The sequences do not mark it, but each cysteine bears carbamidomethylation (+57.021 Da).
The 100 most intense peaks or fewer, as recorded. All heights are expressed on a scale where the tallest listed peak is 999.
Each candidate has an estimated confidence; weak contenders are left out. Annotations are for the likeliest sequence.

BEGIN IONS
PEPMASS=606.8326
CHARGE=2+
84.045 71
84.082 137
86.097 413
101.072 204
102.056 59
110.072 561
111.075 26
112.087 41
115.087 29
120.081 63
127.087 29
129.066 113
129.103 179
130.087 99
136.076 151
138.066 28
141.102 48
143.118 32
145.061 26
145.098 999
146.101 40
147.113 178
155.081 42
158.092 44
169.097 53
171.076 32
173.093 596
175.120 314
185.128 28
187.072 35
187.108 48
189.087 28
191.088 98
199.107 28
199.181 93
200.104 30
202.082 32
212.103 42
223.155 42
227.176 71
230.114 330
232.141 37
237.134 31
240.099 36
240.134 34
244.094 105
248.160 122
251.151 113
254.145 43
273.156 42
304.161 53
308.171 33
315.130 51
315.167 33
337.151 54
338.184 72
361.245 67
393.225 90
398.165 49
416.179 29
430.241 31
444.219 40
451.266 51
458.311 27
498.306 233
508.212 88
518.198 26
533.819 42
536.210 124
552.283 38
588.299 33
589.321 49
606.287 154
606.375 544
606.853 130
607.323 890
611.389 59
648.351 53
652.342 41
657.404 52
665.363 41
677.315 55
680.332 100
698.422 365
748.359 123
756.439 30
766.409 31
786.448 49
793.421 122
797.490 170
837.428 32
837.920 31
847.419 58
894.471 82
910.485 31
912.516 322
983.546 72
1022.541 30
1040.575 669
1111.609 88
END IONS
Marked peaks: 84.082 -> imm(K-NH3) | 86.097 -> imm(L/I) | 101.072 -> internal AG-CO | 110.072 -> imm(H) | 111.075 -> imm(H) M+1 | 129.066 -> internal AG | 129.103 -> y1-H2O | 130.087 -> y1-NH3 | 145.098 -> a2 | 146.101 -> a2 M+1 | 147.113 -> y1 | 155.081 -> b2-H2O | 169.097 -> internal VS-H2O | 173.093 -> b2 | 187.072 -> internal AD | 187.108 -> internal VS | 200.104 -> internal AGA | 212.103 -> b3-H2O | 223.155 -> internal LH-CO | 230.114 -> b3 | 244.094 -> internal GAD | 248.160 -> y2 | 251.151 -> internal LH | 315.130 -> internal AGAD | 338.184 -> internal SLH | 361.245 -> y3 | 398.165 -> b5-H2O | 416.179 -> b5 | 451.266 -> internal SLHL | 498.306 -> y4 | 611.389 -> y5 | 698.422 -> y6 | 797.490 -> y7 | 912.516 -> y8 | 983.546 -> y9 | 1040.575 -> y10 | 1111.609 -> y11
Peptide call: TAGADVSLHLTK
Conf.: 99%
Alternative assignments: -
Formula: C52H89N15O18
Calculated monoisotopic mass: 1211.6510 Da
Taxon: Streptomyces rimosus
Observed mass: 1211.651 Da
Residues whose order the peaks leave open: none

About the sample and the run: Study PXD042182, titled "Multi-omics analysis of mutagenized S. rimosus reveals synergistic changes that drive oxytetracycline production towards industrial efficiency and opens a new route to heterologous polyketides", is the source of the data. The sample was taken from Streptomyces rimosus subsp. rimosus. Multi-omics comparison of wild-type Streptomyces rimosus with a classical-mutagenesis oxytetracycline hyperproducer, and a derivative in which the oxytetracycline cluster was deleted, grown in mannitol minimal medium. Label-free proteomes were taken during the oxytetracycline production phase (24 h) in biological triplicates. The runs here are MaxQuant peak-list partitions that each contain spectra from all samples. Conditions of this sample: material: cells. The enzyme used for digestion was trypsin. MS instrument: Q Exactive HF. Fragment m/z values are singly charged equivalents where a charge could be assigned, and as recorded otherwise.